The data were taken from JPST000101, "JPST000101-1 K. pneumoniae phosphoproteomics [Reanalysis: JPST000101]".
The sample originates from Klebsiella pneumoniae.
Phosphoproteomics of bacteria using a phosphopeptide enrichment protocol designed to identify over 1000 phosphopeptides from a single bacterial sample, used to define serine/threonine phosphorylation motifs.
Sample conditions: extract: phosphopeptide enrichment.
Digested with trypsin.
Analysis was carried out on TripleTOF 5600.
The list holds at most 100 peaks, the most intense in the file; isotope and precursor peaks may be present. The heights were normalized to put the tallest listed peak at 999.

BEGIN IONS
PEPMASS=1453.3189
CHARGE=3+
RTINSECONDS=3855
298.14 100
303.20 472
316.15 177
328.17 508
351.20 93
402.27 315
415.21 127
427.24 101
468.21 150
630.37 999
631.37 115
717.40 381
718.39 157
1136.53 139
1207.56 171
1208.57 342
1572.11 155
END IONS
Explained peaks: y6 = 630.37; int PMV = 328.17; y3 = 303.20; y7 = 717.40; y11 M+1 = 1208.57; y4 = 402.27; int SID = 316.15; y11 = 1207.56; y10 = 1136.53; y6 M+1 = 631.37; int SID-H2O = 298.14
Candidate: VSIDTSSLQYENDDLM[+15.9949]RPDFNNDDYAIAC[+57.0215]C[+57.0215]VSPMVVGK at M+3
P(correct): 45%
Precursor neutral mass: 4356.935 Da (M+3 peak)